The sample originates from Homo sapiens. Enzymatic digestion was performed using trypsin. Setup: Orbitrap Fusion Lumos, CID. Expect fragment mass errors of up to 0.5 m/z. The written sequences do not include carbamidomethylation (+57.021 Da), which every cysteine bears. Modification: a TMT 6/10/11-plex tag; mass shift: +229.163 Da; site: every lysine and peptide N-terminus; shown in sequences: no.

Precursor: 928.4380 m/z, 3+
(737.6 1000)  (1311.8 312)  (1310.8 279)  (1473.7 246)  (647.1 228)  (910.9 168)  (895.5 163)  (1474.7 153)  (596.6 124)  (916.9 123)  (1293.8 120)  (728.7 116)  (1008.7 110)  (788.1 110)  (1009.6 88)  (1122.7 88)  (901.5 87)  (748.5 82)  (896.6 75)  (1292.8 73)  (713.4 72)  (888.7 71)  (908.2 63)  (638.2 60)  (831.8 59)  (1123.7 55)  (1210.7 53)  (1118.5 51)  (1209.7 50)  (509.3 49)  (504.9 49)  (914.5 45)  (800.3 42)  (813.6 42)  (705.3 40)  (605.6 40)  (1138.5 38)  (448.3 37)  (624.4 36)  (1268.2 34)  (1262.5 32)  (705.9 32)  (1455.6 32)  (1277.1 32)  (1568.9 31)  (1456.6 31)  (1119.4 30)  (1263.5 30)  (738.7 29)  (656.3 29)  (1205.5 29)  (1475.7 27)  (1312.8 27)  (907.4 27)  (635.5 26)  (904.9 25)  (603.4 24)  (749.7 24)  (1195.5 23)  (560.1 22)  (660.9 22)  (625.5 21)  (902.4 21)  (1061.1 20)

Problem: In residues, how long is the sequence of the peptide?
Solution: Number of residues: 26.

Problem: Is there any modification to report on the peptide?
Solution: The answer is yes: oxidation on M16 and oxidation on M21.

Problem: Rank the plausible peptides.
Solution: YIELFLNSTPGGGSGM[Oxidation]GGSGM[Oxidation]GGYGR
Confidence: 99%

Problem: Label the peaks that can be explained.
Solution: 509.3 y5, 603.4 y13++, 635.5 b3, 656.3 y6, 713.4 y7, 737.6 y17++, 748.5 b4, 749.7 b4 M+1, 788.1 y18++, 888.7 y20++, 895.5 b5, 896.6 b5 M+1, 914.5 y10, 1008.7 b6, 1009.6 b6 M+1, 1118.5 y12, 1119.4 y12 M+1, 1122.7 b7, 1123.7 b7 M+1, 1205.5 y13, 1209.7 b8, 1262.5 y14, 1263.5 y14 M+1, 1292.8 b9-H2O, 1293.8 b9-NH3, 1310.8 b9, 1455.6 y17-H2O, 1473.7 y17, 1474.7 y17 M+1

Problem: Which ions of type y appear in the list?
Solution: y5, y6, y7, y10, y12, y13, y14, y17, y18 and y20.

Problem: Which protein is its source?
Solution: Heterogeneous nuclear ribonucleoprotein H3 (HNRNPH3, P31942), residues 262 to 287.

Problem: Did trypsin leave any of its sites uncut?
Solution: Missed cleavages: none.

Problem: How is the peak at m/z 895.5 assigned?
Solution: m/z 895.5 corresponds to b5, i.e. the first 5 residues (YIELF), charge 1+.